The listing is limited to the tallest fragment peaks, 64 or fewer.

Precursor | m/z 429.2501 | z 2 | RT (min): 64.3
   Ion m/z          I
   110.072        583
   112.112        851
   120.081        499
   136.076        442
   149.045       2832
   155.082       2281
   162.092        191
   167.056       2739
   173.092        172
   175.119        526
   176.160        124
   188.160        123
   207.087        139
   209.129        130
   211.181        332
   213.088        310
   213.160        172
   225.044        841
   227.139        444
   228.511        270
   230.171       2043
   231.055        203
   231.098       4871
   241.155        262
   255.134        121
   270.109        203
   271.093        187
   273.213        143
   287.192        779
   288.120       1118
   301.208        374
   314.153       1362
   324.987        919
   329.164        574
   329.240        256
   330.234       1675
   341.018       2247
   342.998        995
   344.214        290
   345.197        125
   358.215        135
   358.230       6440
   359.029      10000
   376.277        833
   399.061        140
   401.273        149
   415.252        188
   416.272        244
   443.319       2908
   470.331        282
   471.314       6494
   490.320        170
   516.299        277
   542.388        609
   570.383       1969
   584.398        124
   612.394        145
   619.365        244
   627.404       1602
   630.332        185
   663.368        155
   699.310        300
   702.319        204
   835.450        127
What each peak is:
231.10  y2
288.12  y3
287.19  b1
358.23  b2
471.31  b3
570.38  b4
627.40  b5
213.09  y2-H2O
270.11  y3-H2O
330.23  a2
443.32  a3
542.39  a4
155.08  int GP
213.16  int IV
230.17  intact tag
Leading candidate: [TMT6plex]-GAIVGPD
Certainty: 95%
Elemental formula: C35[13C]4H65N8[15N]O12
Monoisotopic mass: 856.4857 Da
Precursor error: -0.1 ppm
Matched intensity: 50%
Bonds covered: 5 of 6
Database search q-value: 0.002
Source protein: Small ribosomal subunit protein eS6A (RPS6A, P0CX37)
Observed mass: 856.486 Da

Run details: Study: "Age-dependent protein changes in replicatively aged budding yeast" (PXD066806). The origin of the sample is Saccharomyces cerevisiae. The study asks which nuclear proteins change in abundance in the earliest stages of replicative aging in budding yeast. Nuclei from young daughter cells (about 0-2 generations) and moderately aged mother cells (about 6-7 generations) from mini-chemostat aging devices were compared by TMT proteomics, with 5 biological replicates per group multiplexed together. Sample conditions: strain: BY4743 (diploid); material: isolated nuclei. Digestion enzyme: trypsin. MS used: Q Exactive.